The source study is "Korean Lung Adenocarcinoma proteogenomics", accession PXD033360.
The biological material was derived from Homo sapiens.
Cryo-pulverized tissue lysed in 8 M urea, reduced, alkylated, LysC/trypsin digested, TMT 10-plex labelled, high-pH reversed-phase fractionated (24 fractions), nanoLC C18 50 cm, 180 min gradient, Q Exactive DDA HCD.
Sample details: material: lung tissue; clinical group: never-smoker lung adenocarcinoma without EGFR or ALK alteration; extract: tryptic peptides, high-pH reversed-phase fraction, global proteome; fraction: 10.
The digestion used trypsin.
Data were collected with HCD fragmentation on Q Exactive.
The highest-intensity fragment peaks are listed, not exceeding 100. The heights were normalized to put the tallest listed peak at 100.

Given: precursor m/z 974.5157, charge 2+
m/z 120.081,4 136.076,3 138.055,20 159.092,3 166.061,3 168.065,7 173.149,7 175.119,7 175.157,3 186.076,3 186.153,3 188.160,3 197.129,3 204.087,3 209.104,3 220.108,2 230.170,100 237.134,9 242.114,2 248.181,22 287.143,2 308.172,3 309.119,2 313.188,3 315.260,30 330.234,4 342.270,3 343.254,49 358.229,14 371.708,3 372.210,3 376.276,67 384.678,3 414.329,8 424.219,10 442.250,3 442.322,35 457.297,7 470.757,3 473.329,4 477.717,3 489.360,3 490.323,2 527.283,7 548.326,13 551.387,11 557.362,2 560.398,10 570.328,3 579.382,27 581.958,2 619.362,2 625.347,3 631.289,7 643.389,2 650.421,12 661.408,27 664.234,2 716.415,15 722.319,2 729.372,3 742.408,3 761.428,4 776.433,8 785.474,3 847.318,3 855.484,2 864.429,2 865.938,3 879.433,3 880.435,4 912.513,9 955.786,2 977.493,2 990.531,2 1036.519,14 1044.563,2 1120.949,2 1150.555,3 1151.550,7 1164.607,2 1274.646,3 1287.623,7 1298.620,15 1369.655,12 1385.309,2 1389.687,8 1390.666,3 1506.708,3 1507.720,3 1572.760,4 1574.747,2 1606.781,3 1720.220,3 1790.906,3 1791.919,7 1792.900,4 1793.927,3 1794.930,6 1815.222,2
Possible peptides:
#1 [TMT6plex]-IVHAFDMEDLGDK[TMT6plex] (99%)
Formula: C81[13C]8H140N18[15N]2O26S | Calculated mass: 1947.0177 Da | Bond coverage: 11 of 12 | Source protein: CDGSH iron-sulfur domain-containing protein 1 (CISD1, Q9NZ45) | Species: Homo sapiens | Observed mass: 1947.017 Da | Residues whose order the peaks leave open: M7-E8
Marked peaks: F immonium (120.081); internal HA (209.104); cleaved tag (230.170); internal VH (237.134); internal VHA (308.172); a_1 (315.260); b_1 (343.254); y_1 (376.276); a_2 (414.329); b_2 (442.322); y_3 (548.326); a_3 (551.387); b_3 (579.382); b_4 (650.421); y_4 (661.408); b_11^2+ (729.372); y_5 (776.433); b_6 (912.513); y_7 (1036.519); y_8 (1151.550); b_9 (1287.623); y_9 (1298.620); y_10 (1369.655); y_11 (1506.708); y_11 13C (1507.720); b_12 (1572.760)